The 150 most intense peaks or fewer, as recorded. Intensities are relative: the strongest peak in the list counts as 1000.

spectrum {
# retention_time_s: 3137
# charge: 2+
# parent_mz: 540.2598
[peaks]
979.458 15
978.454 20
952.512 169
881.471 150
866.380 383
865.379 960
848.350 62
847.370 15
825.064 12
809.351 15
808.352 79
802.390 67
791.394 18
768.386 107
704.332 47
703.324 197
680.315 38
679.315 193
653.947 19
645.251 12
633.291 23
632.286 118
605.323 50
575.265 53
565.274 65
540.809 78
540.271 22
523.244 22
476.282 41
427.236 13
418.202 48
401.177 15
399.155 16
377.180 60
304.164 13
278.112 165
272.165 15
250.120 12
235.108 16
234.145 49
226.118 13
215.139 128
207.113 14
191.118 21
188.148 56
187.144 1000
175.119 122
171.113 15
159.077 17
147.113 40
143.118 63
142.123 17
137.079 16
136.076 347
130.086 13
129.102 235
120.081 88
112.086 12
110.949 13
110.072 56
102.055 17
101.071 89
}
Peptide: TLGENFNER
Confidence: 99%
PTMs: none
Formula: C45H70N14O17
Theoretical neutral mass: 1078.5043 Da
Precursor mass error: +0.7 ppm
Explained intensity: 59%
Cleavages seen: 8 of 8
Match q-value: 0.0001
Explained peaks: 102.055 E immonium | 112.086 R-NH3 immonium | 120.081 F immonium | 143.118 LG-CO internal | 171.113 LG internal | 175.119 y1 | 187.144 a2 | 188.148 a2 M+1 | 215.139 b2 | 272.165 b3 | 304.164 y2 | 401.177 y3-NH3 | 418.202 y3 | 565.274 y4 | 679.315 y5 | 680.315 y5 M+1 | 808.352 y6 | 809.351 y6 M+1 | 847.370 y7-H2O | 848.350 y7-NH3 | 865.379 y7 | 866.380 y7 M+1 | 978.454 y8 | 979.458 y8 M+1
Looks chimeric with: KALYEISTR (2+, m/z 540.81): 476.282 y4 | 605.323 y5 | 768.386 y6 | 881.471 y7 | 952.512 y8

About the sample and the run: Protein cleavage by trypsin. Acquisition was done on Q Exactive.